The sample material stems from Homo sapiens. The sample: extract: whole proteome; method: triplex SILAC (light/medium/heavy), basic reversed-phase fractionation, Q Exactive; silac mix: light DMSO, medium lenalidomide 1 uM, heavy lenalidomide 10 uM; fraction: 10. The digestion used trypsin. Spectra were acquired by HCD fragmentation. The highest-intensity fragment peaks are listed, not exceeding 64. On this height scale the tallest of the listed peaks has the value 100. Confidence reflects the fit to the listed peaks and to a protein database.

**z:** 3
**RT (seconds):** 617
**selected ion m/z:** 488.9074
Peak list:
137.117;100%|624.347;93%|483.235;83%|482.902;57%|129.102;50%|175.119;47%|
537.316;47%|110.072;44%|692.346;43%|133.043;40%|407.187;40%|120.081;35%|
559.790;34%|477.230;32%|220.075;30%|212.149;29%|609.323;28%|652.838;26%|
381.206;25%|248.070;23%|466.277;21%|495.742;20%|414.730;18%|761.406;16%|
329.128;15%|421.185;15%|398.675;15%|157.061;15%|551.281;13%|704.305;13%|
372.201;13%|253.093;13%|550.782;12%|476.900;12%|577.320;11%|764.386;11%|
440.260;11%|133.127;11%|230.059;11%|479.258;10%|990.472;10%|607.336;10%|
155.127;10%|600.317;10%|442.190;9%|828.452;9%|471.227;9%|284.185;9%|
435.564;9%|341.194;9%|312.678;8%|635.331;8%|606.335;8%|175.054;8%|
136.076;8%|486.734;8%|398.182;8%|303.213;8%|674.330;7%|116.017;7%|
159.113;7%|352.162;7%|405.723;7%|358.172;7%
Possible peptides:
1. C(cam)SVKNDHSAYKR (prob. 99%)
Chemical formula: C60H97N21O20S | Mass error: +4.4 ppm | Share of listed intensity explained: 59% | Precursor neutral mass: 1463.700 Da | Order not shown by the fragments: N5-D6
Fragment assignments:
ion	m/z
y5+	624.347
p-NH3+++	483.235
p-H2O+++	482.902
y1+	175.119
y4+	537.316
imm H	110.072
a1+	133.043
y9++	559.790
a2+	220.075
y10++	609.323
y11++	652.838
y6++	381.206
b2+	248.070
y3+	466.277
y8++	495.742
y6+	761.406
b3-H2O+	329.128
b7++	421.185
y9-NH3++	551.281
b6+	704.305
y6-H2O++	372.201
internal DH	253.093
y9-H2O++	550.782
b2-H2O+	230.059
y8+	990.472
y10-H2O++	600.317
y11+++	435.564
y5++	312.678
y5-H2O+	606.335
imm Y	136.076
y8-H2O++	486.734
y2+	303.213
internal KND	358.172